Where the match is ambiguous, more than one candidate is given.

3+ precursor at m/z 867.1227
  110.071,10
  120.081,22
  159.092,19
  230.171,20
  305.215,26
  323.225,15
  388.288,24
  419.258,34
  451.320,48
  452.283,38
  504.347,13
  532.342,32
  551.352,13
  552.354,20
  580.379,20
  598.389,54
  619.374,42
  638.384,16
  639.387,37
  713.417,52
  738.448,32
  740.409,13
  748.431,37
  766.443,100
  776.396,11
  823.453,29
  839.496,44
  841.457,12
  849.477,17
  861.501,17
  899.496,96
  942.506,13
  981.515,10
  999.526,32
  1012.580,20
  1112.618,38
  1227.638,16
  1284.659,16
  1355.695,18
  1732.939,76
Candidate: K[TMTpro]FC[Carbamidomethyl]TTGIDGAMTIWDFK[TMTpro]
Match confidence: confident
Mods: a TMTpro tag on K1, carbamidomethylation on C3 and a TMTpro tag on K17
Mass error: -0.3 ppm
Intensity explained: 46%
Backbone bonds with an ion: 14 of 16
Organism: Rattus norvegicus
Measured neutral mass: 2598.346 Da
Order not shown by the fragments: K1-F2, M11-T12
What each peak is: {"120.081": "imm F", "159.092": "imm W", "305.215": "tag ion", "451.320": "y1", "580.379": "b2", "598.389": "y2", "713.417": "y3", "740.409": "b3", "823.453": "b4-H2O", "841.457": "b4", "899.496": "y4", "942.506": "b5", "981.515": "b6-H2O", "999.526": "b6", "1012.580": "y5", "1112.618": "b7", "1227.638": "b8", "1284.659": "b9", "1355.695": "b10"}

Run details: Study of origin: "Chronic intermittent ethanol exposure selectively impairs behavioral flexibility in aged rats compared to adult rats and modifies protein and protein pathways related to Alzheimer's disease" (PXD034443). organism=Rattus norvegicus. The sample: material: hippocampus; time: young adult (8 weeks old at start); tmt mix: ethanol gavage and water gavage rats; fraction: 11. Proteins were subjected to digestion with trypsin. Instrument | Q Exactive HF.